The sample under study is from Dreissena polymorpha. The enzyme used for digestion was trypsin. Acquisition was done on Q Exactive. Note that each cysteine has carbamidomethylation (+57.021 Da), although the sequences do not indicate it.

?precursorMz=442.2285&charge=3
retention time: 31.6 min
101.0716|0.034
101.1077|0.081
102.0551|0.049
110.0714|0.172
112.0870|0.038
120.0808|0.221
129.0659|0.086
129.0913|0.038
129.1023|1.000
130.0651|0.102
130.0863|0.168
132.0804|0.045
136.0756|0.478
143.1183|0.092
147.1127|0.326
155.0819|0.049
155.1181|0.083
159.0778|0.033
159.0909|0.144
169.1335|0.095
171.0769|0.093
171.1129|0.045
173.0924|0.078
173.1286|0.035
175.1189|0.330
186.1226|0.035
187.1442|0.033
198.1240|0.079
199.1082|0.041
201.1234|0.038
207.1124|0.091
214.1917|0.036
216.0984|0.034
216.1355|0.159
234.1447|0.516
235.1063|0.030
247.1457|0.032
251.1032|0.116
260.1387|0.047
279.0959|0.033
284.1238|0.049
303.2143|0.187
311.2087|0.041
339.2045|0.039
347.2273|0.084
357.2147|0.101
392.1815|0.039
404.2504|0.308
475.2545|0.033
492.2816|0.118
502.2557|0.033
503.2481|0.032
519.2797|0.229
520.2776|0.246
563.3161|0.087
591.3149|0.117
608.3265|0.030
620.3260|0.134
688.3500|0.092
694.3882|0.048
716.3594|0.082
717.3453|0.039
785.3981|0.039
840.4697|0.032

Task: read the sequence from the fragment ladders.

With m/z 442.2285 and charge 3+, the precursor has a neutral mass of 1323.664 Da.

y series read C-terminus first; origin at water plus a proton (19.018):
y1 147.1127: +128.0949 = K
y2 234.1447: +87.0320 = S
y3 347.2273: +113.0826 = L/I
y4 404.2504: +57.0231 = G
y5 519.2797: +115.0293 = D
y6 620.3260: +101.0463 = T
Remainder from the last y ion to MH+: 704.34 = a gap (residues unknown)

The b ladder begins at 1.007 (a proton) and is read from the N-terminus:
b ion 357.2147: +356.2074 = a gap (residues unknown)
b ion 520.2776: +163.0629 = Y
b ion 591.3149: +71.0373 = A

Between the cleavages of b 591.3149 and y 620.3260, by the precursor mass: 114.04 = N

These steps get as far as [gap 356.2074]YANTDGLSK, leaving the gaps open. L = Leu or Ile.

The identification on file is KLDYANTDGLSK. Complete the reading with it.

The gap of 356.2074 is KLD, calculated 356.206.
Total: 1323.667 Da calculated, 1323.664 Da from the precursor.

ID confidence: 99%
Peak labels:
m/z 101.1077: a1
m/z 129.1023: y1-H2O
m/z 130.0863: y1-NH3
m/z 136.0756: imm Y
m/z 143.1183: int GL-CO
m/z 147.1127: y1
m/z 171.1129: int GL
m/z 173.1286: int LS-CO
m/z 201.1234: int LS
m/z 207.1124: int YA-CO
m/z 214.1917: a2
m/z 216.0984: int NT
m/z 216.1355: y2-H2O
m/z 234.1447: y2
m/z 235.1063: int YA
m/z 251.1032: int DY-CO
m/z 260.1387: y5++
m/z 279.0959: int DY
m/z 339.2045: b3-H2O
m/z 347.2273: y3
m/z 357.2147: b3
m/z 392.1815: int LDY
m/z 404.2504: y4
m/z 492.2816: a4
m/z 502.2557: y5-NH3
m/z 503.2481: b4-NH3
m/z 519.2797: y5
m/z 520.2776: b4
m/z 563.3161: a5
m/z 591.3149: b5
m/z 620.3260: y6
m/z 716.3594: y7-H2O
m/z 717.3453: y7-NH3